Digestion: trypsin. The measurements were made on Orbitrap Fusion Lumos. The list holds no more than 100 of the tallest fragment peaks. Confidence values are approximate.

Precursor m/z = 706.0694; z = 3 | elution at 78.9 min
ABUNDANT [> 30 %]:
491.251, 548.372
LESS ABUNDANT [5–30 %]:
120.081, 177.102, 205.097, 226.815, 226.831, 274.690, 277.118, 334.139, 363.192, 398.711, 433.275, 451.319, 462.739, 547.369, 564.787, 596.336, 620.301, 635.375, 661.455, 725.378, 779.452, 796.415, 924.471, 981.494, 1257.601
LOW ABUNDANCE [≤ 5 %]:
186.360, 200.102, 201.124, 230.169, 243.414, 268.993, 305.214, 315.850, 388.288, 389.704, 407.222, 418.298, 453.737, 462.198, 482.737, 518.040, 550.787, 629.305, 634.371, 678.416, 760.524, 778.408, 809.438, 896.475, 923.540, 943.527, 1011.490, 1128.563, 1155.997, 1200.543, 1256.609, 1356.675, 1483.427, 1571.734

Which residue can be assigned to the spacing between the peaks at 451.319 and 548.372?
The gap equals 97.053 and corresponds to proline (P), which has a residue mass of 97.053.

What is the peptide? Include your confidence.
- (+304.21)-QYEAQGFEVVIPK(+304.21) [confident]

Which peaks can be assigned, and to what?
120.081 → Imm-F
177.102 → internal-GF-CO
200.102 → internal-AQ
205.097 → internal-GF
274.690 → y2(2+)
277.118 → internal-FE
305.214 → tag ion
334.139 → internal-GFE
433.275 → b1
451.319 → y1
462.198 → internal-QGFE
548.372 → y2
596.336 → b2
661.455 → y3
725.378 → b3
760.524 → y4
778.408 → b4-H2O
796.415 → b4
896.475 → a5
924.471 → b5
981.494 → b6
1128.563 → b7
1257.601 → b8
1356.675 → b9

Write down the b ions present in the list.
b1, b2, b3, b4, b5, b6, b7, b8 and b9.

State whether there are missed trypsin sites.
Count: 0.

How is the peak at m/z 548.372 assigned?
m/z 548.372 is y2: the last 2 residues (PK), charge 1+.

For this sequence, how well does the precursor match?
Theoretical m/z 706.0693; mass error +0.1 ppm.